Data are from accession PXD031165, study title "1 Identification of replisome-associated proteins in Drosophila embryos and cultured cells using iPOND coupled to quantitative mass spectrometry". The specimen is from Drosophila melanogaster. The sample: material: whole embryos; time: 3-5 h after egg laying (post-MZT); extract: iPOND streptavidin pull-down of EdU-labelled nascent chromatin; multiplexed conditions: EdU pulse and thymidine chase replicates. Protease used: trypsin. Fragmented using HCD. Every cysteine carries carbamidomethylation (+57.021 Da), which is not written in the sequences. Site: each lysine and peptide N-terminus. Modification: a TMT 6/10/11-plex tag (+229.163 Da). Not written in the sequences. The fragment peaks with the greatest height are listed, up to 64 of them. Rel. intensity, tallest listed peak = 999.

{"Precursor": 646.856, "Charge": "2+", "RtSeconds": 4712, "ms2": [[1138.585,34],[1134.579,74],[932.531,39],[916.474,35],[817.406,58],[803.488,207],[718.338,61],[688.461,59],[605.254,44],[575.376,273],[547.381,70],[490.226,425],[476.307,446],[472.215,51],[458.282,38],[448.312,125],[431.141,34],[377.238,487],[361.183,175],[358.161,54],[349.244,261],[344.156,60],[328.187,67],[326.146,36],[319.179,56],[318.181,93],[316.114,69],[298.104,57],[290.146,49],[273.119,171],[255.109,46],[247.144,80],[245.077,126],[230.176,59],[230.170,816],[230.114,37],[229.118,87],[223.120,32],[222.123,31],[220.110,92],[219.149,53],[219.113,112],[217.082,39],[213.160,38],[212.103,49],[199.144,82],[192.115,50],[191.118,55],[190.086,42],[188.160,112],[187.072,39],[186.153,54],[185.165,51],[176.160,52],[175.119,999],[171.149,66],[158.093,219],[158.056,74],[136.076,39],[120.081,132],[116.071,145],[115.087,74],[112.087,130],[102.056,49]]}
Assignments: 102.056 = immonium E | 112.087 = immonium R-NH3 | 120.081 = immonium F | 158.093 = y1-NH3 | 171.149 = int VV-CO | 175.119 = y1 | 185.165 = int VL-CO | 187.072 = int AD | 199.144 = int VV | 213.160 = int VL | 217.082 = int DE-CO | 229.118 = int LD | 230.170 = cleaved tag | 245.077 = int DE | 273.119 = y2-NH3 | 290.146 = y2 | 298.104 = int DEA-H2O | 316.114 = int DEA | 328.187 = int VLD | 344.156 = y3-NH3 | 349.244 = a1 | 358.161 = int LDE | 361.183 = y3 | 377.238 = b1 | 431.141 = int DEAD | 448.312 = a2 | 472.215 = y4-H2O | 476.307 = b2 | 490.226 = y4 | 547.381 = a3 | 575.376 = b3 | 605.254 = y5 | 688.461 = b4 | 718.338 = y6 | 803.488 = b5 | 817.406 = y7 | 916.474 = y8 | 932.531 = b6
Sequence: FVVLDEADR (prob. 0.99)
Modified residues: only the fixed ones | Chemical formula: C55[13C]4H94N13[15N]O18 | Backbone bonds with an ion: 8 of 8 | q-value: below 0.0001 | Organism: Drosophila melanogaster | Observed mass: 1291.697 Da | Order taken from the database: none